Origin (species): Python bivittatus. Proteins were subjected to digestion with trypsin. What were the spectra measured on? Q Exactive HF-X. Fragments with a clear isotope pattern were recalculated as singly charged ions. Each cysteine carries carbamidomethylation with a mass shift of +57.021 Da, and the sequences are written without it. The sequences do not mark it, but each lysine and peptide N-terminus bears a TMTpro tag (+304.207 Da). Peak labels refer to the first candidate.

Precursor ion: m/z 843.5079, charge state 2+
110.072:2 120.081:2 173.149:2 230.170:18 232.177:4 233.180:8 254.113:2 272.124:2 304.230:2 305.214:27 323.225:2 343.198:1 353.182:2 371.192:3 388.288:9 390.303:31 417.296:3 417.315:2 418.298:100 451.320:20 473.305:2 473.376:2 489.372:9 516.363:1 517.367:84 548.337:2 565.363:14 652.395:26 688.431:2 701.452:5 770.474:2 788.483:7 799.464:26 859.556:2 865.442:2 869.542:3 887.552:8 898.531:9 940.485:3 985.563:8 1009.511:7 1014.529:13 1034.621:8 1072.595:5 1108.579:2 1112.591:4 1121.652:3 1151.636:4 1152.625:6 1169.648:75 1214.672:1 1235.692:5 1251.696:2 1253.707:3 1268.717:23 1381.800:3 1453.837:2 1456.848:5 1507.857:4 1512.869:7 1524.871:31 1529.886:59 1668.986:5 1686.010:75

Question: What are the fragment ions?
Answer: {"451.32": "y1 +K", "565.36": "y2 +N", "652.40": "y3 +S", "799.46": "y4 +F", "898.53": "y5 +V", "985.56": "y6 +S", "1072.60": "y7 +S", "1169.65": "y8 +P", "1268.72": "y9 +V", "418.30": "b1 +I", "517.37": "b2 +V", "701.45": "b4 +PS", "788.48": "b5 +S", "887.55": "b6 +V", "1034.62": "b7 +F", "1121.65": "b8 +S", "1235.69": "b9 +N", "548.34": "y2-NH3", "1151.64": "y8-H2O", "1152.63": "y8-NH3", "1251.70": "y9-NH3", "770.47": "b5-H2O", "869.54": "b6-H2O", "390.30": "a1", "489.37": "a2", "859.56": "a6", "1686.01": "precursor", "254.11": "internal PSS-H2O", "272.12": "internal PSS", "371.19": "internal VPSS", "120.08": "Imm-F", "305.21": "intact tag"}

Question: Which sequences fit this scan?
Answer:
1. IVPSSVFSNK 99%

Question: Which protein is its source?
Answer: 28S ribosomal protein S22, mitochondrial isoform X1 (MRPS22, A0A9F2QVY7), residues 185 to 194.

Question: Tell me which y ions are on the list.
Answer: y1, y2, y3, y4, y5, y6, y7, y8 and y9.

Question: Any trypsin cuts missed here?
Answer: No, none.

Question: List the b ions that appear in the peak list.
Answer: b1, b2, b4, b5, b6, b7, b8 and b9.